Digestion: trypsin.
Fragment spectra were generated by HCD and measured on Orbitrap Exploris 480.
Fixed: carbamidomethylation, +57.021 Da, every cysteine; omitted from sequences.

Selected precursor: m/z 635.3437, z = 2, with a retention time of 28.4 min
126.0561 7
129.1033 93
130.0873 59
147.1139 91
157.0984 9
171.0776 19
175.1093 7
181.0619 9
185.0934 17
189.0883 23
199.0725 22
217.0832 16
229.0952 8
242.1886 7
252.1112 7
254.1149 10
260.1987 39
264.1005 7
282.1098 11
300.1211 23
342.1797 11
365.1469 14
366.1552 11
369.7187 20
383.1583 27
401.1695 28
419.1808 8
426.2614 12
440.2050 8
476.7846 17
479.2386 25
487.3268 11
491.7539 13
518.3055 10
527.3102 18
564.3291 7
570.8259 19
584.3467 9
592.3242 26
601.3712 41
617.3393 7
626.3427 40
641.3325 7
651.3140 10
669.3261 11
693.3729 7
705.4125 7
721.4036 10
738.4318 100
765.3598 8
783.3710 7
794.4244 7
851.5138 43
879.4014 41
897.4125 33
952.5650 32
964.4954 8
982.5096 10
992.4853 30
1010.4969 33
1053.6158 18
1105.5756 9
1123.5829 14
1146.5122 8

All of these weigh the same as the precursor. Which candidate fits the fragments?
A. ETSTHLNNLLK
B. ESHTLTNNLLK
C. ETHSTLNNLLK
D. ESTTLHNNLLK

Which one? D, ESTTLHNNLLK. Series b and y, matched ions: 15 for A, 13 for B, 10 for C and 20 for D.

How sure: secure, 99%
Fragment annotation: [(147.1139, "y1"), (260.1987, "y2"), (487.3268, "y4"), (601.3712, "y5"), (738.4318, "y6"), (369.7187, "y6²⁺"), (851.5138, "y7"), (426.2614, "y7²⁺"), (952.5650, "y8"), (476.7846, "y8²⁺"), (1053.6158, "y9"), (527.3102, "y9²⁺"), (570.8259, "y10²⁺"), (217.0832, "b2"), (419.1808, "b4"), (669.3261, "b6"), (783.3710, "b7"), (897.4125, "b8"), (1010.4969, "b9"), (1123.5829, "b10"), (129.1033, "y1-H2O"), (130.0873, "y1-NH3"), (242.1886, "y2-H2O"), (584.3467, "y5-NH3"), (721.4036, "y6-NH3"), (518.3055, "y9-H2O²⁺"), (199.0725, "b2-H2O"), (300.1211, "b3-H2O"), (401.1695, "b4-H2O"), (651.3140, "b6-H2O"), (765.3598, "b7-H2O"), (879.4014, "b8-H2O"), (440.2050, "b8-H2O²⁺"), (992.4853, "b9-H2O"), (1105.5756, "b10-H2O"), (189.0883, "a2"), (641.3325, "a6"), (626.3427, "precursor-H2O²⁺"), (229.0952, "internal NN"), (252.1112, "internal HN"), (342.1797, "internal NNL"), (366.1552, "internal HNN"), (479.2386, "internal LHNN")]